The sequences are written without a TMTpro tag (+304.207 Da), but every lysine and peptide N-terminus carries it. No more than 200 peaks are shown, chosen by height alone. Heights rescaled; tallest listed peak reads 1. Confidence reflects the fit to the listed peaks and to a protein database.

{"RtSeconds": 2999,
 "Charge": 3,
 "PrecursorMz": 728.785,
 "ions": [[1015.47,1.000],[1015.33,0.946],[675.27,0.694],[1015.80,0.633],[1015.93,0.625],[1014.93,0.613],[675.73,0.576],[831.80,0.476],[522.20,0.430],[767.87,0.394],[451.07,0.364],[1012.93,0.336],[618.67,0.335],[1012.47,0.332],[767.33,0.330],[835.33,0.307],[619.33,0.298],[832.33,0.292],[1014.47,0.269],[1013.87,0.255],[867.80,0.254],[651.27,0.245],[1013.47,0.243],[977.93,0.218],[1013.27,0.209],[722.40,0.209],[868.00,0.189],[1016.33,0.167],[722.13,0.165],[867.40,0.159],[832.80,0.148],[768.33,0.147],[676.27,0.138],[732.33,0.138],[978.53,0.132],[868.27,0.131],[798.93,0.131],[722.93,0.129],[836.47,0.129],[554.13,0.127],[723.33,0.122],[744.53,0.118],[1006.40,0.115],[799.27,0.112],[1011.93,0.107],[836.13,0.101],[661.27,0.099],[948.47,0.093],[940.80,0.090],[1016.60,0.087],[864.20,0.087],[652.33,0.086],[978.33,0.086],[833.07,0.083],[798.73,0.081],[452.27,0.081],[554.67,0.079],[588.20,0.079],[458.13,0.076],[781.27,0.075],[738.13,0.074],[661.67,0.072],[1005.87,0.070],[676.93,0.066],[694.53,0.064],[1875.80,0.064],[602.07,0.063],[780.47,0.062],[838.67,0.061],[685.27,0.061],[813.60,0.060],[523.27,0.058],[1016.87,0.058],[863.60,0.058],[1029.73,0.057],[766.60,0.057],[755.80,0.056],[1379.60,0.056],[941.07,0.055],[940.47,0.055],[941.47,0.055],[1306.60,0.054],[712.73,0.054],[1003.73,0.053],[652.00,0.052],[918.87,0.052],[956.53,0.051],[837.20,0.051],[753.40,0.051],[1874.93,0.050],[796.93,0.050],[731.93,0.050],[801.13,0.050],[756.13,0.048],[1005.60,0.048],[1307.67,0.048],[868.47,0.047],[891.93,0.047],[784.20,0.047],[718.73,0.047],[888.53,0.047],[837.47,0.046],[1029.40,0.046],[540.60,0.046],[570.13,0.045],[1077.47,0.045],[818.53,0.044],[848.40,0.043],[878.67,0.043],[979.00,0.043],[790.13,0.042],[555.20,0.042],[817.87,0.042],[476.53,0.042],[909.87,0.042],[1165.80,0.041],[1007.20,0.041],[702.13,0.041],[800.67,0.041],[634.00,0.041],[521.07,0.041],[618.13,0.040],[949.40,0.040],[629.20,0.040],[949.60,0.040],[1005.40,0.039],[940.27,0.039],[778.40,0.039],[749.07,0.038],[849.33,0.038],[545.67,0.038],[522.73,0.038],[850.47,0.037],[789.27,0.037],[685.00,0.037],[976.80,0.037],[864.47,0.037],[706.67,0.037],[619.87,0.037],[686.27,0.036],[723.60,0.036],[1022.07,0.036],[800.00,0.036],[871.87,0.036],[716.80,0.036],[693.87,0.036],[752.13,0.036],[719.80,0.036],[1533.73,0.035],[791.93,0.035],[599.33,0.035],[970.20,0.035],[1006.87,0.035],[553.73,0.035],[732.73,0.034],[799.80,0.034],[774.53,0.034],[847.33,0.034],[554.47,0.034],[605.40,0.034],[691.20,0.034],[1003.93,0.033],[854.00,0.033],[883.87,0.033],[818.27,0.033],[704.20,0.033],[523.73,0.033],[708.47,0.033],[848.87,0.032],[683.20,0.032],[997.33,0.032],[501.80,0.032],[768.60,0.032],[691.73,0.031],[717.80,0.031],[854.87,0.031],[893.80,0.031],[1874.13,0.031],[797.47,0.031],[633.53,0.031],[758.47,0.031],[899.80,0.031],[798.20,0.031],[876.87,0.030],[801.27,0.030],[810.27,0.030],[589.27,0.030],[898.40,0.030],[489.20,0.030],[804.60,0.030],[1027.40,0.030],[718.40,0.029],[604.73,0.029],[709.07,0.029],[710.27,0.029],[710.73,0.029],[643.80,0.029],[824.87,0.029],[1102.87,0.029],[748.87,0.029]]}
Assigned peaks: 451.07 y1 | 489.20 b2 | 522.20 y2 | 554.13 b5(2+) | 588.20 b3 | 589.27 b3 isotope | 618.67 b6(2+) | 651.27 y3 | 675.73 b7(2+) | 722.40 y4 | 732.33 b8(2+) | 767.87 b9(2+) | 798.93 y9(2+) | 831.80 b10(2+) | 835.33 y5 | 867.80 b11(2+) | 948.47 y6 | 949.40 y6 isotope | 1077.47 y7 | 1533.73 b9
Sequence: PSVSKEILAEAK
Chance of being right: 0.99
Modifications: only the fixed ones
Calculated monoisotopic mass: 2183.3347 Da
Share of listed intensity explained: 21%
Backbone bonds with an ion: 9 of 11
Cleavage: one end was not made by the enzyme
Stretches of unproven order: P1-S2, S4-K5

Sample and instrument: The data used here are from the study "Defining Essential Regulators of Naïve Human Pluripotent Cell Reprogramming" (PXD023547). Sample origin: Homo sapiens. The proteins had been digested by trypsin. Run on Orbitrap Fusion Lumos, fragmented with CID. Fragment masses are of low resolution, good to about 0.5 m/z.